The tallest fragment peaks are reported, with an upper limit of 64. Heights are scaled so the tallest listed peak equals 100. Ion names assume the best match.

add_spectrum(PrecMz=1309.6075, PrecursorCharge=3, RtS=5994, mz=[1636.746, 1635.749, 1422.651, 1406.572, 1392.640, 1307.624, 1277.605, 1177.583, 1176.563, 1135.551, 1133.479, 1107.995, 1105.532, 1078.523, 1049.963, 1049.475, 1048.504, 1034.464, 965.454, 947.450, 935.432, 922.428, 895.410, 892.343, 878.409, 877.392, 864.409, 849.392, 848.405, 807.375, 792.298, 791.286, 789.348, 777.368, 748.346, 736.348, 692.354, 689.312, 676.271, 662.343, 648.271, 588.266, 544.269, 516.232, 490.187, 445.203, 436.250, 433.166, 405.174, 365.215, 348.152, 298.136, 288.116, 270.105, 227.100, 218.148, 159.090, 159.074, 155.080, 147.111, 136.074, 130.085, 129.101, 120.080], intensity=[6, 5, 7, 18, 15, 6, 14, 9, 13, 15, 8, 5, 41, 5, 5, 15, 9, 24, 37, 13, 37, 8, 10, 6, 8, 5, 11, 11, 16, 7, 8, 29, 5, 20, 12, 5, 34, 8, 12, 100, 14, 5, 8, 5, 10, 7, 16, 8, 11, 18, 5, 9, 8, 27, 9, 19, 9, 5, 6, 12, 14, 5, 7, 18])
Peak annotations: y_6 662.34, y_11 1105.53, b_9 965.45, y_9 935.43, internal PGD 270.11, y_20^2+ 1034.46, y_7 777.37, y_2 218.15, Imm-F 120.08, y_3 365.22, y_4 436.25, y_8 848.41, y_14 1392.64, Imm-Y 136.07, y_13 1277.61, y_12 1176.56, b_9-H2O 947.45, y_1 147.11, b_8 864.41, internal PGDYG 490.19, internal PE 227.10, y_10 1048.50, Imm-W 159.09, internal PEA 298.14, internal TGE 288.12, internal PGDY 433.17, y_11-H2O^2+ 544.27, y_1-H2O 129.10, internal PEAF 445.20, internal GP 155.08, y_16 isotope 1636.75, y_21^2+ 1108.00, y_1-NH3 130.09, y_16 1635.75, b_7 736.35, internal SA 159.07, internal PSY 348.15
Top candidate: YLGPFSAQTPSYLTGEFPGDYGWDTAGLSADPEAFAK
Confidence in the match: high
Modifications: none; Molecular formula: C182H252N40O58; Precursor error: +0.2 ppm; Cleavages seen: 19 of 36; Order taken from the database: Y1-A7, P10-E16, P18-Y21, G22-W23, P32-E33

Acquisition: RNA-centric pull-down of plant proteins with RNA fragment baits; proteomic LC-MS/MS on an Orbitrap Exploris 480. Sample details: organism: Nicotiana benthamiana. Proteins were digested with trypsin. The instrument was Orbitrap Exploris 480, and the fragmentation method was HCD.